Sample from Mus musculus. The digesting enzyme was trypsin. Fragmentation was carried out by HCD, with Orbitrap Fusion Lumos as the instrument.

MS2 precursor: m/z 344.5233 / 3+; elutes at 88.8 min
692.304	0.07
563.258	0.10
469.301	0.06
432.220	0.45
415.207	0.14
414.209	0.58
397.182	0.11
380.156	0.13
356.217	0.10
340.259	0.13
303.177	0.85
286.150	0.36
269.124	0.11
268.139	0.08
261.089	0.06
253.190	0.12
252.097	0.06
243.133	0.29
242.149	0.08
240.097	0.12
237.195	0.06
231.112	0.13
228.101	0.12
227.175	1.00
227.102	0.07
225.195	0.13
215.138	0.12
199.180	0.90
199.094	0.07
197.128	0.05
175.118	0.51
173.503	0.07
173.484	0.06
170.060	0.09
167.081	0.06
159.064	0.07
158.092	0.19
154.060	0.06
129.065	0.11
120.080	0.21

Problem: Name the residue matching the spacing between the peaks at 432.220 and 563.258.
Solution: The step is 131.038; methionine (M) has residue mass 131.040 and matches it.

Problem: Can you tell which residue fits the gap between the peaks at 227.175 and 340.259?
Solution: Gap of 113.084 observed, consistent with residue mass 113.084 for leucine or isoleucine (L/I).

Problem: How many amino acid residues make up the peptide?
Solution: Its length is 8 residues.

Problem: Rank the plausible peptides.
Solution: LLIEMEQR - confident, 99%

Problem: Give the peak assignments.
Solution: 227.18: b2, 199.18: a2, 303.18: y2, 414.21: y3-18, 175.12: y1, 432.22: y3, 286.15: y2-17, 243.13: int(IE), 158.09: y1-17, 340.26: b3, 215.14: int(IE-28), 563.26: y4, 356.22: int(LIE), 692.30: y5, 469.30: b4, 261.09: int(EM)

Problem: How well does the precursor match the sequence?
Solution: Compared with the calculated m/z (344.5233), the error amounts to 0.0 ppm.

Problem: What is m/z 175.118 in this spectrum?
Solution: The m/z 175.118 peak is y1, meaning the last residue (R), charge 1+.

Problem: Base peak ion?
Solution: That's b2 at m/z 227.175, in other words the first 2 residues (LL), charge 1+.